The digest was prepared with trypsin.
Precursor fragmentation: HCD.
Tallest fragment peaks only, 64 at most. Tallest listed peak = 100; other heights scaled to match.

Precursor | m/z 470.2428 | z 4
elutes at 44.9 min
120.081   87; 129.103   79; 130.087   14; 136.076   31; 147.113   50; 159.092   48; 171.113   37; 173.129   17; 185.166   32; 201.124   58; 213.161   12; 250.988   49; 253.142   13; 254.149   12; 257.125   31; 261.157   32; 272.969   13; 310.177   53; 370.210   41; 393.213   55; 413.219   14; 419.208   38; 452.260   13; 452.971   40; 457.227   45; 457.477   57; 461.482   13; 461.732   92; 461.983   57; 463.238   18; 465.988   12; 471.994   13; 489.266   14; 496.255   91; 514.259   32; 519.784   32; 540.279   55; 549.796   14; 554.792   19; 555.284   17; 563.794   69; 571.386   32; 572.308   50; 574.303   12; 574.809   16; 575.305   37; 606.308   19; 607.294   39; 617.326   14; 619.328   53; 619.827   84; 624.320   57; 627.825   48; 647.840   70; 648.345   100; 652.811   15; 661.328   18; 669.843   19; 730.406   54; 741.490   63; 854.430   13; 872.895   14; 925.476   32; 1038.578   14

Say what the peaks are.
147.113 y1 +K, 310.177 y2 +Y, 496.255 y3 +W, 624.320 y4 +Q, 554.792 y8^2, 413.219 y9^3 +E, 669.843 y10^2 +T, 393.213 b3 +KTY, 540.279 b4 +F, 514.259 b8^2, 563.794 b9^2 +V, 627.825 b10^2 +Q, 129.103 y1-18, 130.087 y1-17, 606.308 y4-18, 607.294 y4-17, 661.328 y10-17^2, 555.284 b9-17^2, 465.988 p-17^4, 120.081 immonium F, 136.076 immonium Y, 159.092 immonium W

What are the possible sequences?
{"KTYFTEKEVQQWYK": "99%"}